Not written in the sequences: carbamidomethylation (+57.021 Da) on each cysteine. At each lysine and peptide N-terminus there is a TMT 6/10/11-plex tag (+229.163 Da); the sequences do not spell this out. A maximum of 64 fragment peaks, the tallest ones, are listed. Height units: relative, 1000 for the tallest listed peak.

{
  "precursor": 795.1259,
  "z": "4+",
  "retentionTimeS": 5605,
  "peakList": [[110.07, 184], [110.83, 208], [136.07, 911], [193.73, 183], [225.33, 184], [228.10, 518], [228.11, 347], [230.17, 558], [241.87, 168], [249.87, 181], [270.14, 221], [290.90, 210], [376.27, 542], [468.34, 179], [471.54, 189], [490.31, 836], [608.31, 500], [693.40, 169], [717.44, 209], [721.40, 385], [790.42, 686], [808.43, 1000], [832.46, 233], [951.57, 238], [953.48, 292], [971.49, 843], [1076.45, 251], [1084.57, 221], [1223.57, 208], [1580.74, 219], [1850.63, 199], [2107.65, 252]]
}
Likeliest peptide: YTNLSYIGEGAYGM[Oxidation]VCSAYDNLNK
Estimated confidence: 90%
Runners-up: -
Molecular formula: C134[13C]8H215N31[15N]2O45S2 | Calculated mass: 3176.5200 Da | Precursor error: -14.3 ppm | Share of listed intensity explained: 64% | Backbone bonds with an ion: 9 of 23 | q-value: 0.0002 | Residues the ladder does not order: Y1-N3, G8-Y19, N21-L22
Peak identities: b5 = 808.43; immonium Y = 136.07; b6 = 971.49; y2 = 490.31; b5-H2O = 790.42; intact tag = 230.17; y1 = 376.27; b3 = 608.31; b4 = 721.40; b6-H2O = 953.48; y5 = 832.46; b7 = 1084.57; y4 = 717.44; a4 = 693.40

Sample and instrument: Taxon: Mus musculus. Proteins were cut into peptides with trypsin. How were the spectra acquired? On Orbitrap Exploris 240, using HCD.